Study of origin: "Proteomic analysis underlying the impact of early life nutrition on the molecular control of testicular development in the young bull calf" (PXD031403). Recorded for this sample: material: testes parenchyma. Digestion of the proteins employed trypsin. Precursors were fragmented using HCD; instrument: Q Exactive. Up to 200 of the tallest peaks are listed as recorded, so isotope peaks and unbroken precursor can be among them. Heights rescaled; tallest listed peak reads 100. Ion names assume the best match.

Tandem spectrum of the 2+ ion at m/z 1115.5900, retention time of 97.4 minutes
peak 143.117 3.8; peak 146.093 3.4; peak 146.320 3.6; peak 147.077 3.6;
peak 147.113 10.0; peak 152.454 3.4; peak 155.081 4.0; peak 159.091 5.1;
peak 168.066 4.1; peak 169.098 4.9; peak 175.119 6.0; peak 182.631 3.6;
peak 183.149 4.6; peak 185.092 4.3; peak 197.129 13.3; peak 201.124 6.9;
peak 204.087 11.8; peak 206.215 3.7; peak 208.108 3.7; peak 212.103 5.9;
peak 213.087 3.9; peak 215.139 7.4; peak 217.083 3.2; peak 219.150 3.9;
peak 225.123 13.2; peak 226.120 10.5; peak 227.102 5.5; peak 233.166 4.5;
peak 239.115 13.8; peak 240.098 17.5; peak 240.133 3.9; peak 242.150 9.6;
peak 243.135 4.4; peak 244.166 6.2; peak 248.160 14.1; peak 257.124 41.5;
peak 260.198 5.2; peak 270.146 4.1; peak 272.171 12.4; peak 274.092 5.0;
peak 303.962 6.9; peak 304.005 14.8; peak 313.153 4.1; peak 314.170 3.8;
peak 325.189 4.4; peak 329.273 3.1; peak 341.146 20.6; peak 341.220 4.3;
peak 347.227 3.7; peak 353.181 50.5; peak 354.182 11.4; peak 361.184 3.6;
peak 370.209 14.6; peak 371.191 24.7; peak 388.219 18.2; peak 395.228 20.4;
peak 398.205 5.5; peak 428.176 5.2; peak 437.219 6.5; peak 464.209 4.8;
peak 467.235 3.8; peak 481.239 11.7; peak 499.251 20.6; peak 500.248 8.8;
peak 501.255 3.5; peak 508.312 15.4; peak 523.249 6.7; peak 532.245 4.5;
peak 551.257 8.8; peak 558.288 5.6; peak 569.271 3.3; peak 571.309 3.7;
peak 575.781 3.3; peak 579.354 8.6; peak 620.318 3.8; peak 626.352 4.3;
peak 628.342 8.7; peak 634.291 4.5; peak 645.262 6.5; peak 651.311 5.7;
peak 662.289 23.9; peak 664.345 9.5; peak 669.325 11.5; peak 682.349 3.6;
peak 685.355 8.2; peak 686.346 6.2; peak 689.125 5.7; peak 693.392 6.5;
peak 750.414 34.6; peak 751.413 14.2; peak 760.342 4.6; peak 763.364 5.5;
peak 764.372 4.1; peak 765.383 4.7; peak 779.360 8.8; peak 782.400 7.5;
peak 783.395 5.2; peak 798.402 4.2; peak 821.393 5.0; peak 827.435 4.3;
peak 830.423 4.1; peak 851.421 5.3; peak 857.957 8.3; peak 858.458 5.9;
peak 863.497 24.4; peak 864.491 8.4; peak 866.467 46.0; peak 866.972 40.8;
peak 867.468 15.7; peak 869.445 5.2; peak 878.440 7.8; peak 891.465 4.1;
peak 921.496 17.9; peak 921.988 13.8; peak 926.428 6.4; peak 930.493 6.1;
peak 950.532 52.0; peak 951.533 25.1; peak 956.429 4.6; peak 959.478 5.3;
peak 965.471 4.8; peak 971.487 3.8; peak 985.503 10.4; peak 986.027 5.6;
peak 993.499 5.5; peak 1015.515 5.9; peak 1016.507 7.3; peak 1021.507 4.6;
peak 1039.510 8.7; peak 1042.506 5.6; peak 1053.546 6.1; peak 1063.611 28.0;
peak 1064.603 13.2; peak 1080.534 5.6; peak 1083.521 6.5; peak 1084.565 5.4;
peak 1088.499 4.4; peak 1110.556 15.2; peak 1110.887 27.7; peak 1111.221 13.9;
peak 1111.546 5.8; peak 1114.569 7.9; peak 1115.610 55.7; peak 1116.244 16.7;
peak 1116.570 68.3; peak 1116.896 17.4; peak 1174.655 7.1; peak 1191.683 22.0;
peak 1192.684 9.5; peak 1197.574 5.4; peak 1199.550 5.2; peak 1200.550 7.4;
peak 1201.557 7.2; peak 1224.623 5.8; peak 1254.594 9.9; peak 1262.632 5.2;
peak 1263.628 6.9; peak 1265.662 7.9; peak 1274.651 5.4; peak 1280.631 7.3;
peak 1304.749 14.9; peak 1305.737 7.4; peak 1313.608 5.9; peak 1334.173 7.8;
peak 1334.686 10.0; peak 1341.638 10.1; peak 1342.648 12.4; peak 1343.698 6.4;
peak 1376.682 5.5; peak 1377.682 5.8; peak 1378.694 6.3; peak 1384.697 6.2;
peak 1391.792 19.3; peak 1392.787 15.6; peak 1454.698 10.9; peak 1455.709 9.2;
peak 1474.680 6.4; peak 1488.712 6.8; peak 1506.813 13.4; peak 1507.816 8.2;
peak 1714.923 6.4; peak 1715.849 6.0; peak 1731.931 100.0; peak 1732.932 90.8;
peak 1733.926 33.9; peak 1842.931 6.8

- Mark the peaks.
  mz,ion
147.11,y1
201.12,SL internal
215.14,a2
225.12,b2-H2O
226.12,QP internal
242.15,LQ internal
243.14,b2
248.16,y2
257.12,QQ internal
341.15,PQD internal
353.18,b3-H2O
354.18,b3-H2O 13C
370.21,LQQ internal
371.19,b3
395.23,y3
428.18,PQDS internal
481.24,b4-H2O
499.25,b4
508.31,y4
579.35,y5
693.39,y6
750.41,y7
751.41,y7 13C
857.96,y16-NH3++
858.46,y16-NH3++ 13C
863.50,y8
866.47,y16++
866.97,y16++ 13C
867.47,y16++ 13C2
921.50,y17-H2O++
926.43,b8
930.49,y17++
950.53,y9
951.53,y9 13C
985.50,y18-H2O++
986.03,y18-NH3++
1021.51,b9-H2O
1039.51,b9
1063.61,y10
1174.66,y11-NH3
1191.68,y11
1192.68,y11 13C
1262.63,b11-H2O
1263.63,b11-NH3
1280.63,b11
1304.75,y12
1391.79,y13
1392.79,y13 13C
1506.81,y14
1507.82,y14 13C
1714.92,y16-NH3
1731.93,y16
1732.93,y16 13C
1733.93,y16 13C2
1842.93,y17-NH3

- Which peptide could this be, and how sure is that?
  ELQQPQDSLQLSLGNALFTK
Estimated probability: 0.99